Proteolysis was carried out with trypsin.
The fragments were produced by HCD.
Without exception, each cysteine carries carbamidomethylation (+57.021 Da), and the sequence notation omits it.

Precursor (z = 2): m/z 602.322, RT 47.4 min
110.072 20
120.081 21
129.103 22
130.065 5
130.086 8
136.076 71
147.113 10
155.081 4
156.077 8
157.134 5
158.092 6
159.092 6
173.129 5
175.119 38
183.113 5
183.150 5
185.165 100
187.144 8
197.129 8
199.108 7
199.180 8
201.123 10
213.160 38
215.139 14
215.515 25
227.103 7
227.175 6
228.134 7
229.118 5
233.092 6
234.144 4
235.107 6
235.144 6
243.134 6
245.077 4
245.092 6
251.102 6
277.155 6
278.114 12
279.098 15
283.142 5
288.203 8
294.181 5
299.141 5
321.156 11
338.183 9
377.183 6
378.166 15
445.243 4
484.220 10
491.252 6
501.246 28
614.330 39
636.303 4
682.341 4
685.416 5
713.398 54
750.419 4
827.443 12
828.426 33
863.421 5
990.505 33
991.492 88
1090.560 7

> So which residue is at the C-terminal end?
It is arginine (R).

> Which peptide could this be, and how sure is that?
LVYN(+0.98)VLYYR
Estimated confidence: confident, 98%

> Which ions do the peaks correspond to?
136.08,immonium Y
158.09,y1-NH3
175.12,y1
185.17,a2
213.16,b2
251.10,int(YN(+0.98)-CO)
277.16,int(LY)
279.10,int(YN(+0.98))
321.16,y2-NH3
338.18,y2
378.17,int(VYN(+0.98))
484.22,y3-NH3
491.25,b4
501.25,y3
614.33,y4
713.40,y5
828.43,y6
991.49,y7
1090.56,y8

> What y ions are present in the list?
y1, y2, y3, y4, y5, y6, y7 and y8.

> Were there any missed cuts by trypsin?
Missed cleavages: none.